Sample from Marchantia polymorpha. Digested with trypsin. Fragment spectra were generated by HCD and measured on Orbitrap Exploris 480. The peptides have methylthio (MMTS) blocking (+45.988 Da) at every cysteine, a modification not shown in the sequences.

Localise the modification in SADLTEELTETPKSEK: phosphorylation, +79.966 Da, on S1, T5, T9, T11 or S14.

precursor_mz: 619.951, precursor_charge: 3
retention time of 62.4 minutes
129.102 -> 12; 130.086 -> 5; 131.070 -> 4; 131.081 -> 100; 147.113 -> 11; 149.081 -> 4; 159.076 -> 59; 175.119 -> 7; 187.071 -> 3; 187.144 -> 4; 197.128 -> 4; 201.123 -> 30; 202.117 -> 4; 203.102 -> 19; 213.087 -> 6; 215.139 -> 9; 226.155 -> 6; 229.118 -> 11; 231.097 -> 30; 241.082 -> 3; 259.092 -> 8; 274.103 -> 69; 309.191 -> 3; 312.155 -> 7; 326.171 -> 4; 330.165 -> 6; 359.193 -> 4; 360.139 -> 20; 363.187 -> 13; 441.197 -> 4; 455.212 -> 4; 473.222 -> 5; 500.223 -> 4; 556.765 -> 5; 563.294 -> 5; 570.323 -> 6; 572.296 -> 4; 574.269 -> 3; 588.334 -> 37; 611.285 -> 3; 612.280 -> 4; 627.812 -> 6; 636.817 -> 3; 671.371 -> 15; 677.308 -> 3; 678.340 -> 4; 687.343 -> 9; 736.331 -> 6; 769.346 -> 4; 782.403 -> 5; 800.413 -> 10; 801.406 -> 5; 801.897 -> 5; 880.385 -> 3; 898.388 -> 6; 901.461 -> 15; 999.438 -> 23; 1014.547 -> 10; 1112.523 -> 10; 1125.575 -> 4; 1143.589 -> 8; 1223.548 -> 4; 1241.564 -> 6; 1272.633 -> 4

SADLTEELTET[+79.9663]PKSEK, modified at T11. The modification must be on T11, not on T9, to fit y6 at 769.346 and y7 at 898.388. It is T11, and not S14, that fits y3 at 363.187 and y5 at 588.334. The fragment evidence, y7 at 898.388, y8 at 999.438 and y9 at 1112.523, agrees with T11 but not with T5.

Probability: 98%
Explained peaks: 147.11 is y1, 363.19 is y3, 588.33 is y5, 769.35 is y6, 898.39 is y7, 999.44 is y8, 500.22 is y8 2+, 1112.52 is y9, 556.77 is y9 2+, 1241.56 is y10, 736.33 is y12 2+, 159.08 is b2, 274.10 is b3, 129.10 is y1-H2O, 130.09 is y1-NH3, 570.32 is y5-H2O, 671.37 is y6-H3PO4, 800.41 is y7-H3PO4, 880.39 is y7-H2O, 901.46 is y8-H3PO4, 1014.55 is y9-H3PO4, 1143.59 is y10-H3PO4, 1223.55 is y10-H2O, 572.30 is y10-H3PO4 2+, 612.28 is y10-H2O 2+, 1272.63 is y11-H3PO4, 636.82 is y11-H3PO4 2+, 687.34 is y12-H3PO4 2+, 131.08 is a2, 187.07 is int(AD), 187.14 is int(LT-CO), 197.13 is int(LT-H2O), 201.12 is int(DL-CO), 203.10 is int(TE-CO), 213.09 is int(TE-H2O), 215.14 is int(LT), 226.16 is int(PK), 229.12 is int(DL), 231.10 is int(TE), 241.08 is int(EE-H2O), 259.09 is int(EE), 312.16 is int(DLT-H2O), 330.17 is int(DLT), 360.14 is int(TEE), 473.22 is int(LTEE)